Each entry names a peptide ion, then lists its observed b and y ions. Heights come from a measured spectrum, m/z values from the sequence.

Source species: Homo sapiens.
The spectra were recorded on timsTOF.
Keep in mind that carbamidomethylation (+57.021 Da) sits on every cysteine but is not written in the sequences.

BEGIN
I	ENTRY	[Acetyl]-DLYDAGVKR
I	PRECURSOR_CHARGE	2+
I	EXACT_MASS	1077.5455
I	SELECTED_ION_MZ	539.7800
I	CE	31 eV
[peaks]
271.129 | 18 "b2" / 303.214 | 54 "y2" / 459.304 | 47 "y4" / 530.341 | 100 "y5" / 549.219 | 17 "b4" / 645.368 | 86 "y6"
776.346 | 26 "b7" / 808.431 | 10 "y7" / 921.515 | 15 "y8"
END

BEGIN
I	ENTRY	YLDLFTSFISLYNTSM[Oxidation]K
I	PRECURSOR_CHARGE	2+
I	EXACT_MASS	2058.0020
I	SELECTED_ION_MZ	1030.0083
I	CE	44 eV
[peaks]
277.155 | 65 "b2" / 392.182 | 33 "b3" / 505.266 | 50 "b4" / 596.271 | 34 "y5" / 652.334 | 49 "b5" / 753.382 | 42 "b6"
759.334 | 100 "y6" / 872.418 | 22 "y7" / 959.450 | 54 "y8" / 987.482 | 44 "b8" / 1072.534 | 44 "y9" / 1100.566 | 53 "b9"
1219.603 | 30 "y10" / 1306.635 | 12 "y11" / 1407.682 | 15 "y12" / 1554.751 | 31 "y13"
END

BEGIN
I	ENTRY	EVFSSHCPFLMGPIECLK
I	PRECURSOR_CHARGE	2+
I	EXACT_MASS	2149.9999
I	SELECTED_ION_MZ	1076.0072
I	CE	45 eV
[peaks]
376.187 | 87 "b3" / 420.228 | 58 "y3" / 549.270 | 34 "y4" / 687.310 | 41 "b6" / 759.407 | 100 "y6" / 816.428 | 63 "y7"
847.340 | 46 "b7" / 1091.462 | 27 "b9" / 1304.674 | 35 "y11" / 1335.586 | 15 "b11" / 1392.608 | 21 "b12" / 1601.764 | 22 "y13"
END

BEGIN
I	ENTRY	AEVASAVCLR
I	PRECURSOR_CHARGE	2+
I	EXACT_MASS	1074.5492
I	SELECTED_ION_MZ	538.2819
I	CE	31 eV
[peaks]
201.087 | 27 "b2" / 288.203 | 41 "y2" / 300.155 | 28 "b3" / 448.234 | 26 "y3" / 547.302 | 60 "y4" / 618.339 | 28 "y5"
628.330 | 20 "b7" / 705.371 | 100 "y6" / 776.408 | 27 "y7" / 875.477 | 11 "y8" / 1004.519 | 14 "y9"
END

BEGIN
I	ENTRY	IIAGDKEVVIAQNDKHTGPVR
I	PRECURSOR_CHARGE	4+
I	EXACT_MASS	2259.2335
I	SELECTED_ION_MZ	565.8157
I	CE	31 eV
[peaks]
227.175 | 36 "b2" / 333.688 | 42 "y6^2+" / 364.203 | 50 "b7^2+" / 371.240 | 38 "y3" / 397.735 | 67 "y7^2+" / 428.262 | 73 "y4"
455.249 | 19 "y8^2+" / 470.261 | 14 "b5" / 512.270 | 8 "y9^2+" / 529.309 | 72 "y5" / 576.299 | 40 "y10^2+" / 598.356 | 14 "b6"
611.818 | 18 "y11^2+" / 666.368 | 74 "y6" / 668.360 | 100 "y12^2+" / 717.894 | 55 "y13^2+" / 727.398 | 44 "b7" / 733.896 | 43 "b14^2+"
767.428 | 40 "y14^2+" / 794.463 | 10 "y7" / 826.467 | 16 "b8" / 831.950 | 78 "y15^2+" / 895.997 | 8 "y16^2+" / 909.490 | 19 "y8"
925.535 | 9 "b9" / 982.021 | 24 "y18^2+" / 1017.540 | 14 "y19^2+" / 1023.533 | 12 "y9" / 1038.619 | 30 "b10" / 1151.592 | 17 "y10"
1222.629 | 19 "y11"
END